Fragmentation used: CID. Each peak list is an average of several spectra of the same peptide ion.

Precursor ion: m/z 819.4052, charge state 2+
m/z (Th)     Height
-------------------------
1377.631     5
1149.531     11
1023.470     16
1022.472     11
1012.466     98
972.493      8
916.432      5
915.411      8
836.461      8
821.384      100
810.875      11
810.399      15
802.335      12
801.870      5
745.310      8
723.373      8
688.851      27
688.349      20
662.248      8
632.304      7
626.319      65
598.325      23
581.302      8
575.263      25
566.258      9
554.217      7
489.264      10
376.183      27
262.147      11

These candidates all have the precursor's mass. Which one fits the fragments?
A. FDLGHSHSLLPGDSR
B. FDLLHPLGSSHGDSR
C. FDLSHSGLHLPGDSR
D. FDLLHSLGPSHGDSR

Choice B (FDLLHPLGSSHGDSR).

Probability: 99%
Explained peaks: y2+ at 262.15, b3+ at 376.18, b4+ at 489.26, y5-NH3+ at 554.22, y11-H2O++ at 566.26, y11++ at 575.26, a5+ at 598.33, b5+ at 626.32, y13++ at 688.35, y13++ 13C at 688.85, b6+ at 723.37, y7+ at 745.31, y8+ at 802.34, p-H2O++ at 810.40, p-NH3++ at 810.88, b7+ at 836.46, y9+ at 915.41, y10+ at 1012.47, y11+ at 1149.53